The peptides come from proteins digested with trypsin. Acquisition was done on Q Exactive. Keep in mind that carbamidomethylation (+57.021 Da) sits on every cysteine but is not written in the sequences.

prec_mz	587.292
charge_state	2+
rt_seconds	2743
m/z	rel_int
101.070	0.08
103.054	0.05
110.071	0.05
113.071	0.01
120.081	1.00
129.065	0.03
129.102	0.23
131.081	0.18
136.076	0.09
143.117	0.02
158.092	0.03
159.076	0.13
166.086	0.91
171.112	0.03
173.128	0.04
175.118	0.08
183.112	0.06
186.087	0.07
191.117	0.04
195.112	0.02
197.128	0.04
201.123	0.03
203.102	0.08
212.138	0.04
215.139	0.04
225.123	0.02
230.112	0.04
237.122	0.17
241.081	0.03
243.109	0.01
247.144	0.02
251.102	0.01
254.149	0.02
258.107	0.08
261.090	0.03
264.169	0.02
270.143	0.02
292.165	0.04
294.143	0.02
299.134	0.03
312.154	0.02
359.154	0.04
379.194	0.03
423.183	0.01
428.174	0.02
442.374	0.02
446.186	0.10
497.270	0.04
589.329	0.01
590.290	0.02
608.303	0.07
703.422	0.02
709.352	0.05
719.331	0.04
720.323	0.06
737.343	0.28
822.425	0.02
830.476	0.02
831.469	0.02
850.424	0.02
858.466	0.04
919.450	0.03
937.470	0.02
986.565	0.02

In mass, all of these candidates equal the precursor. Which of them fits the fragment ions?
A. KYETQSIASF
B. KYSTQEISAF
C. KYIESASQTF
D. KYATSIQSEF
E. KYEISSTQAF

Final answer: B, KYSTQEISAF.

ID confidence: confident, 99%
Ion assignments: 120.081 immonium F, 166.086 y1, 737.343 b6, 131.081 internal-SA-CO, 237.122 y2, 159.076 internal-SA, 446.186 internal-STQE, 136.076 immonium Y, 101.070 immonium Q, 258.107 internal-QE, 608.303 b5, 720.323 b6-NH3, 183.112 internal-IS-H2O, 709.352 a6, 719.331 b6-H2O, 230.112 internal-TQ, 292.165 b2, 359.154 internal-TQE, 173.128 internal-IS-CO, 919.450 b8-H2O, 379.194 b3, 201.123 internal-IS, 264.169 a2, 590.290 b5-H2O, 850.424 b7, 937.470 b8, 251.102 internal-YS